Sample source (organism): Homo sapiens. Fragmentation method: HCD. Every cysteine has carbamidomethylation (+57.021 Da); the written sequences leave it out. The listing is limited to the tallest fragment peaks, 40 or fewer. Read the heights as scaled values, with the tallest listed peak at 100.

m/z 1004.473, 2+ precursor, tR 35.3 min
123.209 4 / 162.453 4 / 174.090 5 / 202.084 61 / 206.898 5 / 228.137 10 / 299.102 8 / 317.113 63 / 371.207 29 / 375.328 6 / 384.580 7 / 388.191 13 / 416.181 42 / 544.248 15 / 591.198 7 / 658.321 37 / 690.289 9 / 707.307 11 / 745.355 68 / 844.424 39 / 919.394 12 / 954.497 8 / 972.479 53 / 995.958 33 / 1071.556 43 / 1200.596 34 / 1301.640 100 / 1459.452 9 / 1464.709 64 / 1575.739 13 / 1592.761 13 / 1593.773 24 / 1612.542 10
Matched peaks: 174.09 -> a2, 202.08 -> b2, 228.14 -> internal-VQ, 299.10 -> b3-H2O, 317.11 -> b3, 371.21 -> y3, 416.18 -> b4, 658.32 -> y6, 707.31 -> b6, 745.36 -> y7, 844.42 -> y8, 919.39 -> b8-H2O, 972.48 -> y9, 995.96 -> precursor-NH3(2+), 1071.56 -> y10, 1200.60 -> y11, 1301.64 -> y12, 1464.71 -> y13, 1575.74 -> y14-NH3, 1592.76 -> y14, 1593.77 -> y14 M+1
Sequence: NSDVQYTEVQVSSAESHK [almost certain]
Mods: none
Share of listed intensity explained: 89%
Backbone bonds with an ion: 12 of 17
Source protein: Platelet endothelial cell adhesion molecule (PECAM1, P16284)
Position in protein: 685-702
Protein's organism: Homo sapiens
Stretches of unproven order: N1-S2, S13-E15, S16-K18